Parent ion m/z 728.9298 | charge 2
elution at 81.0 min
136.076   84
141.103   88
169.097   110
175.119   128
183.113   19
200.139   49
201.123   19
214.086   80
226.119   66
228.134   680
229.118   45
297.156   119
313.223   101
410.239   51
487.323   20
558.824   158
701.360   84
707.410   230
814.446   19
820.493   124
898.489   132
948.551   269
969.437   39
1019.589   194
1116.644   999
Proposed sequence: GGLIPAGAIGYAIGVK (90%)
Explained intensity: 83%
Bond coverage: 7 of 15
Precursor neutral mass: 1455.845 Da
Order not shown by the fragments: G1-L3, G7-A8, G10-Y11, A12-K16
Fragment annotation: Y immonium at 136.08 | int(PA-CO) at 141.10 | int(PA) at 169.10 | a3 at 200.14 | int(PAG) at 226.12 | b3 at 228.13 | int(PAGA) at 297.16 | int(PAGAI) at 410.24 | y5 at 487.32 | y12(2+) at 558.82 | y7 at 707.41 | y8 at 820.49 | y10 at 948.55 | y11 at 1019.59 | y12 at 1116.64

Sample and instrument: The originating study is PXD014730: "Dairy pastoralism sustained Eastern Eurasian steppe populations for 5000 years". Protease used: trypsin. Instrument used: Q Exactive.